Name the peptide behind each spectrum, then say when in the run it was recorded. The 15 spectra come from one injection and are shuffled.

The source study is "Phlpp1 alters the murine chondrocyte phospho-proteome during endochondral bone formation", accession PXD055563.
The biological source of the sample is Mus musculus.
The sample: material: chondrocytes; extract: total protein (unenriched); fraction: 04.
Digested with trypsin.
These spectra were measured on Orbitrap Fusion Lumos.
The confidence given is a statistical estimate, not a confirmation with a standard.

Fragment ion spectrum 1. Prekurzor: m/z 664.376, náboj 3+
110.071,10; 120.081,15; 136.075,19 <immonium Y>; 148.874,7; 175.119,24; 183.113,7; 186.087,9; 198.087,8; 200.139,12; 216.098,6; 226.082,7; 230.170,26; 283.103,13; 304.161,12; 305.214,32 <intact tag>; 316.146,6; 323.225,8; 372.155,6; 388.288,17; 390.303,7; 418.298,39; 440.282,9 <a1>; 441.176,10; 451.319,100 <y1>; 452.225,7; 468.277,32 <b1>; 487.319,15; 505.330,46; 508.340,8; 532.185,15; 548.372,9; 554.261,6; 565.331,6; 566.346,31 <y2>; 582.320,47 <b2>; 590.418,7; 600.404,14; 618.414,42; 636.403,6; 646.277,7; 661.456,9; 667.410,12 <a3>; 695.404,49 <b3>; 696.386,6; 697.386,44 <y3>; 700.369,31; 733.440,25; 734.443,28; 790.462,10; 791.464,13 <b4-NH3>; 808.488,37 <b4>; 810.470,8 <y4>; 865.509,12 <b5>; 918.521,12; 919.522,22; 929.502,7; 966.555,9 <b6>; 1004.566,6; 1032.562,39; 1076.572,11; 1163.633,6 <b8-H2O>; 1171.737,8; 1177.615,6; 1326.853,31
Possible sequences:
  [TMTpro]-YNILGTNTIMDK[TMTpro] (0.99)
Elution time: 96.5 minutes

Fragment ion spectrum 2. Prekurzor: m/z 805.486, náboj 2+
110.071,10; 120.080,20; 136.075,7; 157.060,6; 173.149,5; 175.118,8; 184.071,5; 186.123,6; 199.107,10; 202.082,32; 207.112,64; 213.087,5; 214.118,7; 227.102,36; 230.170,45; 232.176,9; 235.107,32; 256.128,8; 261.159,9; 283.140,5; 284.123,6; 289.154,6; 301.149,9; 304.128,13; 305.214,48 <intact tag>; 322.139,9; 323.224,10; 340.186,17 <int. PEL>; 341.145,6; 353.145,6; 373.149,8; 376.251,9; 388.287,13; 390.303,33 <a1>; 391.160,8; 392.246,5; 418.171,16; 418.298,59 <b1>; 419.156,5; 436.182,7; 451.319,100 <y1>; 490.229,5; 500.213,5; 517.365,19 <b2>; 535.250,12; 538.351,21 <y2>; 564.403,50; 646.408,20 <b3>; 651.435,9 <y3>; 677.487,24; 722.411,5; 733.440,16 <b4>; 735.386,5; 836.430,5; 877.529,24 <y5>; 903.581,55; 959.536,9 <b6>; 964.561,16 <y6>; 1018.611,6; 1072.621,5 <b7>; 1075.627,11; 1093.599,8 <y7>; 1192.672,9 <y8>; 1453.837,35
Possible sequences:
  [TMTpro]-IVESPELSK[TMTpro] (0.99)
Elution time: 76.3 minutes

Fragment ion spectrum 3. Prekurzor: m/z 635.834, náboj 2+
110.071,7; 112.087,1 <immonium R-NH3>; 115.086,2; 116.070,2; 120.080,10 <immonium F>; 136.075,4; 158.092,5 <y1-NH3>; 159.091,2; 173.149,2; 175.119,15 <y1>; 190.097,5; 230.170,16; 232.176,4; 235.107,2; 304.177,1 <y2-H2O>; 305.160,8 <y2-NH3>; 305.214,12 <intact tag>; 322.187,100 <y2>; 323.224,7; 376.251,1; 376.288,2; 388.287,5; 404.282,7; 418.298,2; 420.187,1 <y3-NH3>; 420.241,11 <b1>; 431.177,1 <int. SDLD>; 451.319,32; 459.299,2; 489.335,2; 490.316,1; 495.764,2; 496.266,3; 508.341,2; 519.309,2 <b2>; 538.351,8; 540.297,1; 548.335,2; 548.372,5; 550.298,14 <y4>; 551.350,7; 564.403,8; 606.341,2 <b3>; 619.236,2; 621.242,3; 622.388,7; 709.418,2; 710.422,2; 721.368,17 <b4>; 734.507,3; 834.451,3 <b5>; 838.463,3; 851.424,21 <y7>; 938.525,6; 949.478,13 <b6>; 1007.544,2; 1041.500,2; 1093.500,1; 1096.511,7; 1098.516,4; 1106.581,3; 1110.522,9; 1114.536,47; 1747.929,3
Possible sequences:
  [TMTpro]-DVSDLDFR (0.99)
Elution time: 73.1 minutes

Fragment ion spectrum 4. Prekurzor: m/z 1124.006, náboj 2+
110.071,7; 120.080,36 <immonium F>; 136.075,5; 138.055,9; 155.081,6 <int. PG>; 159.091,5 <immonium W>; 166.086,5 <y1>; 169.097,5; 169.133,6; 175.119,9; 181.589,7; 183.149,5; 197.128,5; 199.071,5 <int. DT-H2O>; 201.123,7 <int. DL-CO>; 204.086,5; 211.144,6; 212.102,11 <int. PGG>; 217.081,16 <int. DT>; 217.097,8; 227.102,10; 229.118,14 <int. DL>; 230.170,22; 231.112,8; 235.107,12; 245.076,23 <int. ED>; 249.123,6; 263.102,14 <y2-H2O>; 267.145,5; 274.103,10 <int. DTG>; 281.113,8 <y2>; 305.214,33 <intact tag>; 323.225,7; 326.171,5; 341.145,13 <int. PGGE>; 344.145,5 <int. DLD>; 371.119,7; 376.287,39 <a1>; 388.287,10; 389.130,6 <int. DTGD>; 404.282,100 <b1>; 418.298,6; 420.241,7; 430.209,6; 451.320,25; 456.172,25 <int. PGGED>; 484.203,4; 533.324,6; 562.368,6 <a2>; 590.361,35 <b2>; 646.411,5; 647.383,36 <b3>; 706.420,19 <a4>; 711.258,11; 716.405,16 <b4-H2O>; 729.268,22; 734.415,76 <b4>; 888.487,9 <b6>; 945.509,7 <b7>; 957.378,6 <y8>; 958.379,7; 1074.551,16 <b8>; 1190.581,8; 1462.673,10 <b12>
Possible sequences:
  [TMTpro]-VWGSPGGEDTGDLDEFDF (0.99)
Elution time: 118.7 minutes

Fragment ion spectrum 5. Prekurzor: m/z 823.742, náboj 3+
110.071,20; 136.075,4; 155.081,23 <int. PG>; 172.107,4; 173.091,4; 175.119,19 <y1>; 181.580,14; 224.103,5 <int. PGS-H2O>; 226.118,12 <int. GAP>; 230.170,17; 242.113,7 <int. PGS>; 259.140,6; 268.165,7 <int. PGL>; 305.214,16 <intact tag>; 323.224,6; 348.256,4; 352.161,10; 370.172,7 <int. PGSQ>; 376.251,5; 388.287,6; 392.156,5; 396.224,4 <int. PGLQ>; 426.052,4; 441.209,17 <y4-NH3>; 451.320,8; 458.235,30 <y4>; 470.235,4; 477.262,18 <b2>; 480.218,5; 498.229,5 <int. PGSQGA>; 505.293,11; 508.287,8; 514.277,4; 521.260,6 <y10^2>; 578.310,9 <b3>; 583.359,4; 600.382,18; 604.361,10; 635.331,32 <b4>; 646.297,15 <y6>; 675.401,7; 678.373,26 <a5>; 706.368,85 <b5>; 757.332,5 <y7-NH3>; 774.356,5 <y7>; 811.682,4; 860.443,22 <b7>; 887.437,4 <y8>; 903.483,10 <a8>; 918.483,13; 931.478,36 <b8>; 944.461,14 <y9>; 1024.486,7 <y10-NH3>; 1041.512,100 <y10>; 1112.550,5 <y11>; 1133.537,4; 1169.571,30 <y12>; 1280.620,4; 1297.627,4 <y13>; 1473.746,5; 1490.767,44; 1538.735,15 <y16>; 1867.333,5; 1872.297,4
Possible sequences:
  [TMTpro]-GDTGAPGAPGSQGAPGLQGMPGER (0.99)
Elution time: 65.4 minutes

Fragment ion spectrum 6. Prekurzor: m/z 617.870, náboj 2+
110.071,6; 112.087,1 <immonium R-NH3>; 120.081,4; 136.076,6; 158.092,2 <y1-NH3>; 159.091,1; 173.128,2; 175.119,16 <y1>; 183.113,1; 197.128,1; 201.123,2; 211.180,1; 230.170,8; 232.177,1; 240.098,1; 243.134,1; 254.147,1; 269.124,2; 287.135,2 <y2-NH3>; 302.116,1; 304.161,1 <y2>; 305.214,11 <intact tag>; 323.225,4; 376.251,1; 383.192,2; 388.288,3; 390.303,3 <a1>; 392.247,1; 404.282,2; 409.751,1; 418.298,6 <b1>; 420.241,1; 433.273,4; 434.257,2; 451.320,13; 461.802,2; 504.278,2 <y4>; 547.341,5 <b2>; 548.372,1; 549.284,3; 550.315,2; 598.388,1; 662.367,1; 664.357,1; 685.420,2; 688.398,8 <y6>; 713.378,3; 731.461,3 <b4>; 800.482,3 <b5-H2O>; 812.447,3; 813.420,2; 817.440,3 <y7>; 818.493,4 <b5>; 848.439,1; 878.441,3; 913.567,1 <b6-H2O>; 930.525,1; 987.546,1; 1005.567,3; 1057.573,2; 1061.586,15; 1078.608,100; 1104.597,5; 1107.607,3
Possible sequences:
  [TMTpro]-IEALSLER (0.99)
Elution time: 81.7 minutes

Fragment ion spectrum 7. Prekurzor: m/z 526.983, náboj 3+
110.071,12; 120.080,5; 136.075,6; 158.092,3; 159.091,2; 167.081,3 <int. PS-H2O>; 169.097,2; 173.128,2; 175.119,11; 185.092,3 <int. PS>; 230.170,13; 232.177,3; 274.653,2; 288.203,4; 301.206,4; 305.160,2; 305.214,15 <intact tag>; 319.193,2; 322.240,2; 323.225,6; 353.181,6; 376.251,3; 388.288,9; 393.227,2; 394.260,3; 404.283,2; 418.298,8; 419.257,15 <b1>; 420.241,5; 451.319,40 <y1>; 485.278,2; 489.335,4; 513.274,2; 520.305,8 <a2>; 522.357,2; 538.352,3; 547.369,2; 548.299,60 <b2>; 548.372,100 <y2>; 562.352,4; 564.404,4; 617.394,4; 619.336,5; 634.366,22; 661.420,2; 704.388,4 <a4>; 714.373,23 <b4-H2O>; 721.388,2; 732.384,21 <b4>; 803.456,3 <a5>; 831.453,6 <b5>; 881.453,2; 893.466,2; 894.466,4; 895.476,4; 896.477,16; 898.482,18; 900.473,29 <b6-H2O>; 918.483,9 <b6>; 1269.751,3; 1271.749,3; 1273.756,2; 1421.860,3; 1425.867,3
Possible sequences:
  [TMTpro]-NEPSVSIPK[TMTpro] (0.99)
Elution time: 70.3 minutes

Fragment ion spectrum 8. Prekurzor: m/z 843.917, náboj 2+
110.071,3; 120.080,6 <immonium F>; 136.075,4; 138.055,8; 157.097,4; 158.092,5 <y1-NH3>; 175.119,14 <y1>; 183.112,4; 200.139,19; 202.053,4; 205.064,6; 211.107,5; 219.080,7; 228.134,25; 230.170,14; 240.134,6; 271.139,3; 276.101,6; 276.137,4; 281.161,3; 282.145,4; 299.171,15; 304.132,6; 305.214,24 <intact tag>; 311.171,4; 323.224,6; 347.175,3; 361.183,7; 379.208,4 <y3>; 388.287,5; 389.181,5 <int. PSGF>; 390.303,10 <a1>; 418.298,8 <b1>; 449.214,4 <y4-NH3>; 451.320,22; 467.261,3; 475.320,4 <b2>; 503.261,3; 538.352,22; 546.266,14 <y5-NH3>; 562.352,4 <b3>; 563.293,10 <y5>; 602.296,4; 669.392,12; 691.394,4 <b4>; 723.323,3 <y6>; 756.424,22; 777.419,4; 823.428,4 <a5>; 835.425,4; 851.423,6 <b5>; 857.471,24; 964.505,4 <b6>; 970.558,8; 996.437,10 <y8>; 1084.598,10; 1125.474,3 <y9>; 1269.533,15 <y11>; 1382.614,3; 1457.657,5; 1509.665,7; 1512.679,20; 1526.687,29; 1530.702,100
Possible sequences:
  [TMTpro]-IGSEC[Carbamidomethyl]LC[Carbamidomethyl]PSGFR (0.99)
Elution time: 75.9 minutes

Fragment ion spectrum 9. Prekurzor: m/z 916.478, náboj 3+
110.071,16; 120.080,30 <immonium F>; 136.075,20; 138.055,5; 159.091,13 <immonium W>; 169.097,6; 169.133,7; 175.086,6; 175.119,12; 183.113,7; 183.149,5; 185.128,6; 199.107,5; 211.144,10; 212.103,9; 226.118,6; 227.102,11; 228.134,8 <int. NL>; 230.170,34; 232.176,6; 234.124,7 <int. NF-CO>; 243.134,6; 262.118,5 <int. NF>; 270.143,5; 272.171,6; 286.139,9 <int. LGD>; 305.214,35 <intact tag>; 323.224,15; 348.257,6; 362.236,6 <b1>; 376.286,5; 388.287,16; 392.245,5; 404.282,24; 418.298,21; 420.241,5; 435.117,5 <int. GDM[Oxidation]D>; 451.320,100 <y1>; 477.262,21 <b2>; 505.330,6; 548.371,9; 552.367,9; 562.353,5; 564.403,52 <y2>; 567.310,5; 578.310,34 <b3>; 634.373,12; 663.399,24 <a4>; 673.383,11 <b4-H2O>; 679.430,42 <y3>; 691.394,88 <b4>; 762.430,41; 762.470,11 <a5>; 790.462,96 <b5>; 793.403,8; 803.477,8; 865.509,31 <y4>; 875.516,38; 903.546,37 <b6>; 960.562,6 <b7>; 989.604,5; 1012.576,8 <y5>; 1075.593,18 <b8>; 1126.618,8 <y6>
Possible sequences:
  [TMTpro]-GDTLVLGDM[Oxidation]DGNLNFWDLK[TMTpro] (0.99)
Elution time: 118.5 minutes

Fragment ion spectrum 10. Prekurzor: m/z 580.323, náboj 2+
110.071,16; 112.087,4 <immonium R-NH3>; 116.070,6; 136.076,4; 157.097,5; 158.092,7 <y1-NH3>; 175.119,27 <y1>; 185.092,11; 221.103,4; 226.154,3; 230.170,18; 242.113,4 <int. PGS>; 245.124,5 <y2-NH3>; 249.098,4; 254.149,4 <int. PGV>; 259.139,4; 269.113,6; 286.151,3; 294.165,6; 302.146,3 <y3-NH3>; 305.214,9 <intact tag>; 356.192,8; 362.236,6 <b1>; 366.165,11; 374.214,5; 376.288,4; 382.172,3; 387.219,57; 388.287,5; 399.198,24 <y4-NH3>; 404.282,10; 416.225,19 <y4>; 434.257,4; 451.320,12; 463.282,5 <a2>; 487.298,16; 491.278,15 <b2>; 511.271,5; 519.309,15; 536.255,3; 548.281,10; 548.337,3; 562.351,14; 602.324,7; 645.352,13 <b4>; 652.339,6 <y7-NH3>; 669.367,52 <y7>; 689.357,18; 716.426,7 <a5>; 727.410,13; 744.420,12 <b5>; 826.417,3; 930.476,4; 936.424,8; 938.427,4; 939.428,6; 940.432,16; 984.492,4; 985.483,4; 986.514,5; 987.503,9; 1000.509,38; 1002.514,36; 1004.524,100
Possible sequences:
  [TMTpro]-GEPGVPGSR (0.99)
Elution time: 37.5 minutes

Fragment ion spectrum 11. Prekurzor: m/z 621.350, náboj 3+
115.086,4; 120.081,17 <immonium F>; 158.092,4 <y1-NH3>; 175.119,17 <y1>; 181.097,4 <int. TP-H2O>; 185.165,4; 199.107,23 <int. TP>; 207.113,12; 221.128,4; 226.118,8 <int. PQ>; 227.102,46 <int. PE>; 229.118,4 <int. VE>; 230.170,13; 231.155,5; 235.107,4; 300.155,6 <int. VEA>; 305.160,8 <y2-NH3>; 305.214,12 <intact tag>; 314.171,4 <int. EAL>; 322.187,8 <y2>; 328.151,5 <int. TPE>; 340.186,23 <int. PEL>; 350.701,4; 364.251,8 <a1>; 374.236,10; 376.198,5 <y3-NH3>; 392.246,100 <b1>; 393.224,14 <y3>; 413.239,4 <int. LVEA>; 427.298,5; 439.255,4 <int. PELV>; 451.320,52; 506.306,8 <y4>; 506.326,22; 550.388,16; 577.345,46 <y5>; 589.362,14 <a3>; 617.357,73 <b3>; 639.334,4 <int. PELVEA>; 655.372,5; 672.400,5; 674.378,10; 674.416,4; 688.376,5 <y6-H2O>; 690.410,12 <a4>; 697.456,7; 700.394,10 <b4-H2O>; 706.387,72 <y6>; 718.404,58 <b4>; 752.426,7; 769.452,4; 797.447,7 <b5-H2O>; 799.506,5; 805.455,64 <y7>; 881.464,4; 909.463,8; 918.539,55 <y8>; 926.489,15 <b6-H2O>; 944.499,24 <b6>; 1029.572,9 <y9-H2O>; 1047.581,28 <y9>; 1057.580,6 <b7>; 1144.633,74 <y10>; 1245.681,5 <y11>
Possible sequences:
  [TMTpro]-SPQTPELVEALAFR (0.99)
Elution time: 107.1 minutes

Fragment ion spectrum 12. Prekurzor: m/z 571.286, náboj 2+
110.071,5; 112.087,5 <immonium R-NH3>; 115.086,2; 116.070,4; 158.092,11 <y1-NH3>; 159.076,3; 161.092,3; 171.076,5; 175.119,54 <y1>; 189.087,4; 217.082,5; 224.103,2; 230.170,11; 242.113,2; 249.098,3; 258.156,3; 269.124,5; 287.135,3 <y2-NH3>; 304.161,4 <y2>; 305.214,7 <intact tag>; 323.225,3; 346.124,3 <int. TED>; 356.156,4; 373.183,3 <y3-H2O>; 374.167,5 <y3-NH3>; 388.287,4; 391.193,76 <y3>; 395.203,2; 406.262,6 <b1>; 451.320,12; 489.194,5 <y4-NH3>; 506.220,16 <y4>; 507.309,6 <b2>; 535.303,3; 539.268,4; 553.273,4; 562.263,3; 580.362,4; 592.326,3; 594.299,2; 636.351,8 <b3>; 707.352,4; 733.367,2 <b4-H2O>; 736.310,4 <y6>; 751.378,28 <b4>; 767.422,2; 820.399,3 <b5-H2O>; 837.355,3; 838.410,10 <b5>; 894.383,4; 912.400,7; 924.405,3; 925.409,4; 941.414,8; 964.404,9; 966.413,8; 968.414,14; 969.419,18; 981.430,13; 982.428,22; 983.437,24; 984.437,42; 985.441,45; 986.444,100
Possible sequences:
  [TMTpro]-TTEDSER (0.99)
Elution time: 17.3 minutes

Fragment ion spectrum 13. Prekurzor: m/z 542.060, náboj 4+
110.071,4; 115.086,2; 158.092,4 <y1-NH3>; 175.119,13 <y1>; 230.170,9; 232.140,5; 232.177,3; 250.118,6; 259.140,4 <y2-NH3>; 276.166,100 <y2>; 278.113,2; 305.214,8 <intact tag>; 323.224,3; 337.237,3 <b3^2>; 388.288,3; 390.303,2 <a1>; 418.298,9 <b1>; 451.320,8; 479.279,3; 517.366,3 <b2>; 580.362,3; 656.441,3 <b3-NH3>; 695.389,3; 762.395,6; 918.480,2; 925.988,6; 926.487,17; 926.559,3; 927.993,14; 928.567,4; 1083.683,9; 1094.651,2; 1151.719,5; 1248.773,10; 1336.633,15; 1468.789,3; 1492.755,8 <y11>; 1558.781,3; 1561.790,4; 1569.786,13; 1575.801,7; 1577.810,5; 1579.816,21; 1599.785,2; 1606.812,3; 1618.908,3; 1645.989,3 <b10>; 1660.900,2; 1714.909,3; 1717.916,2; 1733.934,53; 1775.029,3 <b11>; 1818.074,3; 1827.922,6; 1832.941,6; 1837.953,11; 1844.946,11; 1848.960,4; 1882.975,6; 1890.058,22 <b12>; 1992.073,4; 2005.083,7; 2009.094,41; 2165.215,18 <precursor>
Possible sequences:
  [TMTpro]-IVRPGAEGK[TMTpro]EEDTR (0.99)
Elution time: 42.5 minutes

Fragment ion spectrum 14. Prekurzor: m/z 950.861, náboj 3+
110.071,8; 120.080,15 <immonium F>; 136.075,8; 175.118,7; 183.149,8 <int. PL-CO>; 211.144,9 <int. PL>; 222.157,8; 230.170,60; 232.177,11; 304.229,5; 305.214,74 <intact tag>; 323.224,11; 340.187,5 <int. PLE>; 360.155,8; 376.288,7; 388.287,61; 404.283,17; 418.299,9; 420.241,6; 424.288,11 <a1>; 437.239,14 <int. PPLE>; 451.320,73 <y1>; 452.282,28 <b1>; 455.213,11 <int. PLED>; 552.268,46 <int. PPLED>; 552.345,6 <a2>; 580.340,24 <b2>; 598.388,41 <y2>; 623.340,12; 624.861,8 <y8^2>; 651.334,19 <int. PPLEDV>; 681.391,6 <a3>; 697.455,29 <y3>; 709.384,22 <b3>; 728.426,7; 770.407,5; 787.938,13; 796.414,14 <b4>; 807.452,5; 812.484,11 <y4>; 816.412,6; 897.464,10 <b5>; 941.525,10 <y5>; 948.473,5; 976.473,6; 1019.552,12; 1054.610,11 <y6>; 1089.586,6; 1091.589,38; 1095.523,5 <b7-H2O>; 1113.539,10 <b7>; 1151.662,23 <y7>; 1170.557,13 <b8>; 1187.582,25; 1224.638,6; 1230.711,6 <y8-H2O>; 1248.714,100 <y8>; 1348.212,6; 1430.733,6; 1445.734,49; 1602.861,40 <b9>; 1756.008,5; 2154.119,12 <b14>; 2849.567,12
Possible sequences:
  [TMTpro]-FQESTSEGK[TMTpro]PPLEDVFK[TMTpro] (0.99)
Elution time: 95.8 minutes

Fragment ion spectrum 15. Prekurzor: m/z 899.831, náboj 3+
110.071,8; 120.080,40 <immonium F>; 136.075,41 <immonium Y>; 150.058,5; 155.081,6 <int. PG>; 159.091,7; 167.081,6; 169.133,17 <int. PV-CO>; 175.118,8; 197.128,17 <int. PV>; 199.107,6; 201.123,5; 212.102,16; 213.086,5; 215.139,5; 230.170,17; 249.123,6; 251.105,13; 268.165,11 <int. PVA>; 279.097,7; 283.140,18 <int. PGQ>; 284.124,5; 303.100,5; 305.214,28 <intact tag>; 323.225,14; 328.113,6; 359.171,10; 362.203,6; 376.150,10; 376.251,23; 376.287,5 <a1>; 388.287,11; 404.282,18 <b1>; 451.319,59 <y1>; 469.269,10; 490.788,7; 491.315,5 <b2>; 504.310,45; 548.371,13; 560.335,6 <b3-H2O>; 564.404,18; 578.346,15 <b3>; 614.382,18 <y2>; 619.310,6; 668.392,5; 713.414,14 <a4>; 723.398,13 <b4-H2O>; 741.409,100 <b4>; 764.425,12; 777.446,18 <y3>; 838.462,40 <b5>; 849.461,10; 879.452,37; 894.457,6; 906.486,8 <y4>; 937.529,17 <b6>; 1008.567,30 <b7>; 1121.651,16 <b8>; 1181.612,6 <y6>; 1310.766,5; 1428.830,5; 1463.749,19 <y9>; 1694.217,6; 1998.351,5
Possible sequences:
  [TMTpro]-VSSYPVALIPGQFQEYYK[TMTpro] (0.99)
Elution time: 113.0 minutes